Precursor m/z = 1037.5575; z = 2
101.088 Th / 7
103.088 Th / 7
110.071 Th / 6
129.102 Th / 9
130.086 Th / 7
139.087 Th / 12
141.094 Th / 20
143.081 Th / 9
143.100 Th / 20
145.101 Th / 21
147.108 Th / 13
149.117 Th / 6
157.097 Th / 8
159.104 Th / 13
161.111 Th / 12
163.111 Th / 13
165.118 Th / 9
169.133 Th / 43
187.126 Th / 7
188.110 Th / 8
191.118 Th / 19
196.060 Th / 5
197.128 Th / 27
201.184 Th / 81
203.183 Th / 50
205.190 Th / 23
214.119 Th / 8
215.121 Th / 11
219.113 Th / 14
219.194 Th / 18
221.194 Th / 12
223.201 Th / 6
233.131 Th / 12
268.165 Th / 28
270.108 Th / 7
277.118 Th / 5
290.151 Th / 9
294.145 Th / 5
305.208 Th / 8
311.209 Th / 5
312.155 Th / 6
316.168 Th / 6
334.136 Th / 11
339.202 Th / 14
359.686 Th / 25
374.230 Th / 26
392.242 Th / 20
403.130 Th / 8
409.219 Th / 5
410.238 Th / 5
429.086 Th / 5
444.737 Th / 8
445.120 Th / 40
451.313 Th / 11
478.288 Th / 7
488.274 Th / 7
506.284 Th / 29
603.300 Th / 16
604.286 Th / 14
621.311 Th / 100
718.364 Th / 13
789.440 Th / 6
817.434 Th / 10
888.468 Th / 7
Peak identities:
451.313  y1
392.242  b1
506.284  b2
621.311  b3
718.364  b4
817.434  b5
888.468  b6
488.274  b2-18
603.300  b3-18
604.286  b3-17
478.288  a2
789.440  a5
214.119  int(AAA)
268.165  int(PVA)
290.151  int(AAF)
312.155  int(DPV)
334.136  int(FAD)
339.202  int(PVAA)
410.238  int(PVAAA)
305.208  cleaved tag
Candidate peptides:
#1 (itraq8)-SNDPVAAAFADM(ox)LK(itraq8)	0.99
Mods: an iTRAQ 8-plex tag on the N-terminus, oxidation on M12 and an iTRAQ 8-plex tag on K14
Calculated monoisotopic mass: 2073.1026 Da
Mass error: -1.0 ppm
Explained intensity: 33%
Neutral mass: 2073.100 Da
Order not shown by the fragments: A7-L13

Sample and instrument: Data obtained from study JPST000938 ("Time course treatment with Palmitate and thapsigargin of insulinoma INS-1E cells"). The origin of the sample is Rattus rattus. Enzyme used for proteolysis: trypsin. Spectra were recorded on LTQ Orbitrap Velos using HCD fragmentation.